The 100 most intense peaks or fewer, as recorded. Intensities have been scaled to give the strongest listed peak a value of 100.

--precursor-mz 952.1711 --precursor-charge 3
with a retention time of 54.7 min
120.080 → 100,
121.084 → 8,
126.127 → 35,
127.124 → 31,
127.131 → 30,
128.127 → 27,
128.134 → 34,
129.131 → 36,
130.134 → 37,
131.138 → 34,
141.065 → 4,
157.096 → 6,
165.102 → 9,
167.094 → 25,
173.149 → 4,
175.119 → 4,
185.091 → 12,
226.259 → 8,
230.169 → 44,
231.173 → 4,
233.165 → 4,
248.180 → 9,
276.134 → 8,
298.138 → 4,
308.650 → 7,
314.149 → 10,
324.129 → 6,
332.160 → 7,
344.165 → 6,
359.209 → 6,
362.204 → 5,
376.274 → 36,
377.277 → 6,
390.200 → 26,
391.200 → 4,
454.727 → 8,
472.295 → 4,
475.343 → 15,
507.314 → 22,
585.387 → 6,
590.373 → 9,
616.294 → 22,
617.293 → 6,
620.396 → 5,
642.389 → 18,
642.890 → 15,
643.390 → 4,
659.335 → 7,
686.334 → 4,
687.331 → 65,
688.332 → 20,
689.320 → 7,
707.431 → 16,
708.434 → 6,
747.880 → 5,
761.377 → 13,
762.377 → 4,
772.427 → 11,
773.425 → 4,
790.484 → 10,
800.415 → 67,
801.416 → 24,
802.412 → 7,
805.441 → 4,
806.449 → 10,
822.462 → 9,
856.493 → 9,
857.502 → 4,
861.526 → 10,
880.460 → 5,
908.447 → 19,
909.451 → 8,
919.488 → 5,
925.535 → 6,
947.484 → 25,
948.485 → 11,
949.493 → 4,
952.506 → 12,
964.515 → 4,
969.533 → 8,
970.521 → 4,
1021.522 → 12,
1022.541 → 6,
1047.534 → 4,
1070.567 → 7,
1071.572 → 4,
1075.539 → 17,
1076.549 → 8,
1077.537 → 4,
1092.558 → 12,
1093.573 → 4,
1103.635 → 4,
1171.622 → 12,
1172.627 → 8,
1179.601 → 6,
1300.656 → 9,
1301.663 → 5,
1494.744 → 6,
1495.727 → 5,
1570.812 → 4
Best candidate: [+229.1629]-AQMSNFLASTTNQQEIASLDVK[+229.1629]
Assignment confidence: confident
Molecular formula: C117[13C]8H206N30[15N]2O41S | Error: -1.2 ppm | Matched intensity: 46% | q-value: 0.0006 | From protein: SWI/SNF-related matrix-associated actin-dependent regulator of chromatin subfamily D member 2 (SMARCD2, Q92925) | Position in protein: 418-439 | Order taken from the database: A1-N5, T10-N12, E15-I16, S18-L19
Fragment assignments: immonium F (120.080), immonium F 13C (121.084), tag reporter (126.127), tag reporter (127.124), tag reporter (127.131), tag reporter (128.127), tag reporter (128.134), tag reporter (129.131), tag reporter (130.134), tag reporter (131.138), tag ion (230.169), tag ion 13C (231.173), y1 (376.274), y1 13C (377.277), y2 (475.343), y3 (590.373), b5 (761.377), b5 13C (762.377), y5 (790.484), y6 (861.526), b6 (908.447), b6 13C (909.451), b7 (1021.522), b8-NH3 (1075.539), b8-NH3 13C (1076.549), b8 (1092.558), y8 (1103.635), b9 (1179.601), b12 (1495.727)

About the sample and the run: Material from Homo sapiens was analysed. The sample: strain: SaOS-2; material: osteosarcoma cells; tmt mix: MST4 overexpression and empty vector control, three replicates each. Digestion of the proteins employed trypsin. The peptide ions were fragmented by HCD; the mass spectrometer was Orbitrap Fusion.